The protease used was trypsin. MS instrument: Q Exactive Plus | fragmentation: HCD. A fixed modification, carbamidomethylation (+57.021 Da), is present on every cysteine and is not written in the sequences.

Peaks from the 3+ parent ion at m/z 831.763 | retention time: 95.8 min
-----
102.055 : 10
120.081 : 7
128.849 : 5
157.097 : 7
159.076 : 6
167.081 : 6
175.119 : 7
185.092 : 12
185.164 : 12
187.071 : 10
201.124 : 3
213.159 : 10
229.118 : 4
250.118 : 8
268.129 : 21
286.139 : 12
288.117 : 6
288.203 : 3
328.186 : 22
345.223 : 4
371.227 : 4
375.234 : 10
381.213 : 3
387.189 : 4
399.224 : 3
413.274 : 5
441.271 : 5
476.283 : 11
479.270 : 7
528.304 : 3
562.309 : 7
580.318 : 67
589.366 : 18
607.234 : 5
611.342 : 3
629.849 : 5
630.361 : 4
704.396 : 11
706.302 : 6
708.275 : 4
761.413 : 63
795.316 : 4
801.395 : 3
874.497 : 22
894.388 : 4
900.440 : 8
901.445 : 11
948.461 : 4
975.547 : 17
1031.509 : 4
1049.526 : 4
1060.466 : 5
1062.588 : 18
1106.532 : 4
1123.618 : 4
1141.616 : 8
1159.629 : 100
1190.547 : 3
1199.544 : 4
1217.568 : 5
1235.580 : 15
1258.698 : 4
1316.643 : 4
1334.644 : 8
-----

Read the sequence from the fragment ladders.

The precursor's neutral mass is 2492.267 Da, given m/z 831.763 and charge 3+.

The y-ion series, read from the C-terminus, with a start of 19.018 (water plus a proton):
y1 175.119: +156.101 = R
y2 288.203: +113.084 = L/I
y3 375.234: +87.031 = S
y4 476.283: +101.049 = T
y5 589.366: +113.083 = L/I
y6 704.396: +115.030 = D
y7 761.413: +57.017 = G
y8 874.497: +113.084 = L/I
y9 975.547: +101.050 = T
y10 1062.588: +87.041 = S
y11 1159.629: +97.041 = P
y12 1258.698: +99.069 = V
Mass difference, last y ion to MH+: 1234.58 = a stretch that the mass alone does not identify

Reading from the N-terminal end, the b series starts at a proton (1.007):
b2 213.159: +212.152 = a gap (could be L/I + V, in either order)
b3 328.186: +115.027 = D
b4 441.271: +113.085 = L/I
b5 528.304: +87.033 = S
b 801.395: +273.091 = a stretch that the mass alone does not identify
b 948.461: +147.066 = F
b 1106.532: +158.071 = a gap (could be A + S, or G + T, in either order)
b 1235.580: +129.048 = E
b 1334.644: +99.064 = V

That gives [212.152 Da]DLS[273.091 Da]F[158.071 Da]EVPSTLGDLTSLR; these steps do not settle the rest. I and L are not distinguished.

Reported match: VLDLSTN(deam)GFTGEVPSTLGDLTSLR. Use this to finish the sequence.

VL accounts for the 212.152 gap (calc. 212.152).
TN(deam)G accounts for the 273.091 gap (calc. 273.096).
TG accounts for the 158.071 gap (calc. 158.069).
The whole peptide comes to 2492.265 Da, against 2492.267 measured.

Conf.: 0.95
Assigned peaks: 1159.629 y11; 580.318 y11 2+; 761.413 y7; 874.497 y8; 328.186 b3; 268.129 int GEV-H2O; 1062.588 y10; 589.366 y5; 975.547 y9; 1235.580 b12; 185.164 a2; 185.092 int PS; 286.139 int GEV; 704.396 y6; 476.283 y4; 187.071 int GE; 102.055 Imm-E; 213.159 b2; 375.234 y3; 1141.616 y11-H2O; 1334.644 b13; 175.119 y1; 479.270 y9-H2O 2+; 120.081 Imm-F; 157.097 int PS-CO; 167.081 int PS-H2O; 159.076 int TG; 288.117 int TGE; 1217.568 b12-H2O; 629.849 y12 2+; 413.274 a4; 441.271 b4; 948.461 b9; 229.118 int LD; 1316.643 b13-H2O; 1258.698 y12; 1106.532 b11; 1031.509 b10-H2O; 387.189 int TGEV; 801.395 b8; 611.342 b6-H2O; 399.224 int PSTL; 381.213 y7 2+; 288.203 y2; 528.304 b5; 201.124 int LS